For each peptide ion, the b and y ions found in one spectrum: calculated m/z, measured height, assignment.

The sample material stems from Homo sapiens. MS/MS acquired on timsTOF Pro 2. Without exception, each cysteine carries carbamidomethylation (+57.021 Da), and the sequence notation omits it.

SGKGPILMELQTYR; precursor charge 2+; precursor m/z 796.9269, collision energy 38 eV
m/z 273.1557: 40.7 (b3)
m/z 330.1772: 50.6 (b4)
m/z 338.1823: 35.8 (y2)
m/z 540.3140: 85.2 (b6)
m/z 567.2885: 32.1 (y4)
m/z 653.3981: 39.5 (b7)
m/z 680.3726: 29.6 (y5)
m/z 784.4386: 12.3 (b8)
m/z 809.4152: 13.6 (y6)
m/z 940.4557: 62.9 (y7)
m/z 1053.5398: 100.0 (y8)
m/z 1166.6238: 27.1 (y9)
m/z 1263.6765: 24.7 (y10)
m/z 1320.6980: 51.9 (y11)

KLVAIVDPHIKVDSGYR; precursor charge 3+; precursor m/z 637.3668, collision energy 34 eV
m/z 341.2547: 21.1 (b3)
m/z 412.2918: 24.6 (b4)
m/z 469.2587: 9.6 (y8++)
m/z 482.2358: 18.4 (y4)
m/z 487.2951: 57.9 (b9++)
m/z 525.3759: 52.6 (b5)
m/z 537.7881: 43.0 (y9++)
m/z 586.3146: 100.0 (y10++)
m/z 597.2627: 53.5 (y5)
m/z 607.8846: 23.7 (b11++)
m/z 624.4443: 26.3 (b6)
m/z 643.8280: 21.9 (y11++)
m/z 693.3622: 39.5 (y12++)
m/z 696.3311: 12.3 (y6)
m/z 739.4713: 20.2 (b7)
m/z 749.9042: 20.2 (y13++)
m/z 785.4229: 62.3 (y14++)
m/z 824.4261: 44.7 (y7)
m/z 834.9570: 29.0 (y15++)
m/z 937.5101: 31.6 (y8)
m/z 1074.5691: 23.7 (y9)
m/z 1171.6218: 29.8 (y10)
m/z 1286.6488: 9.6 (y11)
m/z 1385.7172: 10.5 (y12)

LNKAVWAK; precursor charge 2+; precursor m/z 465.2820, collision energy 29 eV
m/z 218.1499: 70.2 (y2)
m/z 356.2292: 64.2 (b3)
m/z 404.2292: 35.8 (y3)
m/z 503.2976: 70.2 (y4)
m/z 574.3348: 59.7 (y5)
m/z 702.4297: 14.9 (y6)
m/z 712.4141: 71.6 (b6)
m/z 783.4512: 38.8 (b7)
m/z 816.4727: 100.0 (y7)

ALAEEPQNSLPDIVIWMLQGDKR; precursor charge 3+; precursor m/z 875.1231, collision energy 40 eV
m/z 256.1656: 26.9 (b3)
m/z 303.2139: 29.1 (y2)
m/z 385.2082: 46.2 (b4)
m/z 418.2408: 8.2 (y3)
m/z 424.2263: 17.1 (y7++)
m/z 475.2623: 26.3 (y4)
m/z 514.2507: 35.4 (b5)
m/z 517.2660: 16.1 (y8++)
m/z 573.8080: 3.5 (y9++)
m/z 603.3209: 23.4 (y5)
m/z 611.3035: 18.4 (b6)
m/z 623.3423: 17.4 (y10++)
m/z 716.4050: 13.0 (y6)
m/z 785.9241: 17.4 (y13++)
m/z 842.4662: 7.3 (y14++)
m/z 847.4454: 27.5 (y7)
m/z 853.4050: 7.3 (b8)
m/z 885.9822: 10.8 (y15++)
m/z 940.4371: 3.5 (b9)
m/z 943.0037: 16.1 (y16++)
m/z 1007.0330: 20.9 (y17++)
m/z 1033.5248: 32.3 (y8)
m/z 1053.5211: 3.8 (b10)
m/z 1055.5593: 100.0 (y18++)
m/z 1120.0806: 10.8 (y19++)
m/z 1146.6089: 16.1 (y9)
m/z 1184.6019: 16.8 (y20++)
m/z 1220.1205: 8.5 (y21++)
m/z 1245.6772: 14.2 (y10)
m/z 1265.6008: 3.5 (b12)
m/z 1358.7614: 12.3 (y11)
m/z 1378.6849: 15.5 (b13)
m/z 1570.8411: 19.0 (y13)

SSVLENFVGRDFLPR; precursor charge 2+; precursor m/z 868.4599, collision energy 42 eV
m/z 272.1717: 23.1 (y2)
m/z 385.2558: 12.1 (y3)
m/z 387.2238: 42.8 (b4)
m/z 532.3242: 100.0 (y4)
m/z 630.3093: 52.7 (b6)
m/z 647.3511: 29.7 (y5)
m/z 777.3777: 23.1 (b7)
m/z 860.4737: 27.5 (y7)
m/z 1089.5687: 81.3 (b10)
m/z 1204.5957: 62.6 (b11)
m/z 1220.6534: 11.0 (y10)
m/z 1464.7482: 11.0 (b13)
m/z 1561.8485: 43.9 (y13)

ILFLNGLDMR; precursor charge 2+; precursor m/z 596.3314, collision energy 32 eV
m/z 374.2438: 100.0 (b3)
m/z 658.3923: 57.9 (b6)
m/z 705.3348: 34.2 (y6)
m/z 818.4189: 76.3 (y7)
m/z 965.4873: 57.9 (y8)

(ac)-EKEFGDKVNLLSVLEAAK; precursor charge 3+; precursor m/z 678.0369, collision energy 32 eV
m/z 418.2296: 63.3 (y4)
m/z 531.3137: 67.3 (y5)
m/z 630.3821: 40.8 (y6)
m/z 700.4114: 20.4 (y13++)
m/z 717.4141: 97.9 (y7)
m/z 728.9221: 20.4 (y14++)
m/z 751.3985: 46.9 (b13++)
m/z 802.4564: 46.9 (y15++)
m/z 807.9405: 100.0 (b14++)
m/z 830.4982: 46.9 (y8)
m/z 1057.6252: 42.8 (y10)

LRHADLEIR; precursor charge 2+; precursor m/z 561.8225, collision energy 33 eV
m/z 270.1924: 13.3 (b2)
m/z 288.2030: 100.0 (y2)
m/z 407.2514: 30.1 (b3)
m/z 417.2456: 27.7 (y3)
m/z 530.3297: 44.6 (y4)
m/z 593.3154: 78.3 (b5)
m/z 645.3566: 30.1 (y5)
m/z 706.3995: 56.6 (b6)
m/z 716.3937: 61.4 (y6)
m/z 835.4421: 86.8 (b7)
m/z 853.4526: 47.0 (y7)

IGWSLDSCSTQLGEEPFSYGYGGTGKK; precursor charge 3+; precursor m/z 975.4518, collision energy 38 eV
m/z 357.1921: 31.5 (b3)
m/z 444.2242: 56.2 (b4)
m/z 509.2536: 60.3 (y10++)
m/z 557.3082: 35.6 (b5)
m/z 631.3142: 56.2 (y12++)
m/z 672.3351: 61.6 (b6)
m/z 695.8355: 84.9 (y13++)
m/z 767.4046: 65.8 (y8)
m/z 788.8676: 13.7 (y15++)
m/z 845.4096: 34.3 (y16++)
m/z 919.3978: 75.3 (b8)
m/z 930.4680: 17.8 (y9)
m/z 1003.4787: 13.7 (y19++)
m/z 1083.4940: 30.1 (y20++)
m/z 1127.0100: 30.1 (y21++)
m/z 1184.5236: 13.7 (y22++)
m/z 1235.5361: 13.7 (b11)
m/z 1241.0656: 13.7 (y23++)
m/z 1261.6212: 27.4 (y12)
m/z 1284.5815: 100.0 (y24++)
m/z 1348.6202: 41.1 (b12)
m/z 1377.6212: 28.8 (y25++)
m/z 1390.6638: 27.4 (y13)
m/z 1405.6416: 68.5 (b13)
m/z 1406.1320: 35.6 (y26++)

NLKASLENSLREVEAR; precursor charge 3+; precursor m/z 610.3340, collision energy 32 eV
m/z 246.1561: 55.7 (y2)
m/z 356.2292: 30.0 (b3)
m/z 427.2664: 78.6 (b4)
m/z 480.2671: 60.0 (y8++)
m/z 537.2885: 32.9 (y9++)
m/z 601.8098: 52.9 (y10++)
m/z 603.3097: 14.3 (y5)
m/z 658.3519: 82.9 (y11++)
m/z 701.8679: 100.0 (y12++)
m/z 737.3864: 64.3 (y13++)
m/z 801.4339: 31.4 (y14++)
m/z 857.9760: 31.4 (y15++)

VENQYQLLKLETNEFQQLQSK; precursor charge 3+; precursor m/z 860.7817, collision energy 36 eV
m/z 229.1183: 31.0 (b2)
m/z 343.1612: 62.1 (b3)
m/z 439.7402: 28.7 (y7++)
m/z 471.2198: 67.8 (b4)
m/z 558.8060: 40.2 (b9++)
m/z 603.3461: 100.0 (y5)
m/z 615.3481: 54.0 (b10++)
m/z 634.2831: 25.3 (b5)
m/z 730.3932: 34.5 (b12++)
m/z 731.4046: 12.6 (y6)
m/z 762.3417: 28.7 (b6)
m/z 787.4147: 26.4 (b13++)
m/z 796.9175: 49.4 (y13++)
m/z 851.9360: 43.7 (b14++)
m/z 853.4596: 27.6 (y14++)
m/z 875.4258: 11.5 (b7)
m/z 878.4730: 14.9 (y7)
m/z 910.0016: 13.8 (y15++)
m/z 974.0309: 11.5 (y16++)
m/z 989.4995: 51.7 (b16++)
m/z 1007.5156: 12.6 (y8)
m/z 1055.5626: 47.1 (y17++)
m/z 1110.0708: 27.6 (b18++)
m/z 1119.5919: 65.5 (y18++)
m/z 1121.5586: 11.5 (y9)
m/z 1176.6133: 57.5 (y19++)
m/z 1222.6062: 14.9 (y10)
m/z 1351.6488: 11.5 (y11)
m/z 1459.7792: 11.5 (b12)
m/z 1464.7329: 11.5 (y12)

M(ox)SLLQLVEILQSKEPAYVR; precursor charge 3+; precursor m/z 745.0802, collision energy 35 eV
m/z 348.1588: 100.0 (b3)
m/z 589.3014: 39.7 (b5)
m/z 605.3406: 15.9 (y5)
m/z 652.3721: 17.5 (y11++)
m/z 766.4276: 36.5 (y13++)
m/z 822.9696: 31.7 (y14++)
m/z 886.9989: 44.4 (y15++)
m/z 943.5410: 81.0 (y16++)
m/z 1077.5687: 38.1 (y9)